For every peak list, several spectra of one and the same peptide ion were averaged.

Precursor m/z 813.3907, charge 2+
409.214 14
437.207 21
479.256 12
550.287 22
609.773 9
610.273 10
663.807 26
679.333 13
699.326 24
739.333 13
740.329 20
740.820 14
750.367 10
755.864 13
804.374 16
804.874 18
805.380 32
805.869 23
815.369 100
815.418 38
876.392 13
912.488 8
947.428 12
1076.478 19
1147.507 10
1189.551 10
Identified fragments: 479.256 is y4, 739.333 is y6 +ME, 876.392 is y7 +H, 947.428 is y8 +A, 1076.478 is y9 +E, 1189.551 is y10 +I, 663.807 is y11^2+ +H, 699.326 is y12^2+ +A, 755.864 is y13^2+ +L, 437.207 is b4, 550.287 is b5 +I, 679.333 is b6 +E, 750.367 is b7 +A, 1147.507 is b10 +HME, 609.773 is b11^2+ +A, 740.329 is b13^2+ +FN, 409.214 is a4, 804.374 is precursor-H2O^2+, 804.874 is precursor-NH3^2+, 610.273 is b11^2+ isotope, 740.820 is b13^2+ isotope, 805.380 is precursor-NH3^2+ isotope, 805.869 is precursor-NH3^2+ 2nd isotope
Proposed sequence: DLAHIEAHMEAFNK [99%]
PTMs: none; Formula: C71H108N20O22S; Bonds covered: 11 of 13

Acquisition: In terms of species, the sample is from Zea mays. The method of fragmentation was CID.